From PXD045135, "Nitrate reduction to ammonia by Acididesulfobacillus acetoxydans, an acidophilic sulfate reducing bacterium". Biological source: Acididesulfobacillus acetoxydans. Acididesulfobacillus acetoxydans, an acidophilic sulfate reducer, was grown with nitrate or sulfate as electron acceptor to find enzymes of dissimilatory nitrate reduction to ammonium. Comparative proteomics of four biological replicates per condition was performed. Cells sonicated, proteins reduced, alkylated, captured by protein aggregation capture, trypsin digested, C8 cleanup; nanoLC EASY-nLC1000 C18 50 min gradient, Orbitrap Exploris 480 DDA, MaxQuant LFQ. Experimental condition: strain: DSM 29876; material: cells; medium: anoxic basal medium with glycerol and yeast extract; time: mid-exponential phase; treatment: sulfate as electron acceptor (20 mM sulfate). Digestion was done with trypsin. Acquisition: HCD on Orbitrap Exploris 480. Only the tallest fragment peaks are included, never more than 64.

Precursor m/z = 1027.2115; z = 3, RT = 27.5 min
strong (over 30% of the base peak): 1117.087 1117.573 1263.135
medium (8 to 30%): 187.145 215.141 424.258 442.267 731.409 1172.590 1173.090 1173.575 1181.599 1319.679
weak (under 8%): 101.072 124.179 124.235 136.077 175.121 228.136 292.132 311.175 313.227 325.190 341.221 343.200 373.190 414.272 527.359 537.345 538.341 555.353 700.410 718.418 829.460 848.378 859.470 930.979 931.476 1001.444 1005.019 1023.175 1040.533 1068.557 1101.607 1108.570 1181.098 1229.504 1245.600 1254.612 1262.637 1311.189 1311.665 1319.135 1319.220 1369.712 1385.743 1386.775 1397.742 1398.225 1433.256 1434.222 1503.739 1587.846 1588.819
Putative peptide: TIAGVIYQPGAFSSVSDGQ(+0.98)VNKQPTASSIR (about even, 55%); TIAGVIYQPGAFSSVSDGQVNKQPTASSIR isolated at M+1 (less likely, 10%); TIAGVIYQPGAFSSVSDGQVN(+0.98)KQPTASSIR (less likely, 5%); none of these (less likely, 30%)
Neutral mass: 3078.613 Da
Labelled peaks under the best match:
imm(Q): 101.07
imm(Y): 136.08
y1: 175.12
a2: 187.15
b2: 215.14
internal-AGV: 228.14
internal-YQ: 292.13
b4-18: 325.19
internal-IAGV: 341.22
b4: 343.20
internal-PGAF: 373.19
a5: 414.27
b5-18: 424.26
b5: 442.27
a6: 527.36
b6-18: 537.35
b6: 555.35
b7-18: 700.41
b7: 718.42
y7: 731.41
b8-17: 829.46
y8: 859.47
y18^2: 931.48
y19^2: 1005.02
y20^2: 1040.53
y10: 1101.61
y22-18^2: 1108.57
y22^2: 1117.57
y23-18^2: 1172.59
y23-17^2: 1173.09
y23^2: 1181.60
y24-17^2: 1254.61
y24^2: 1263.14
y25^2: 1319.68
y13-17: 1369.71
y27^2: 1397.74
y28^2: 1433.26
y15: 1588.82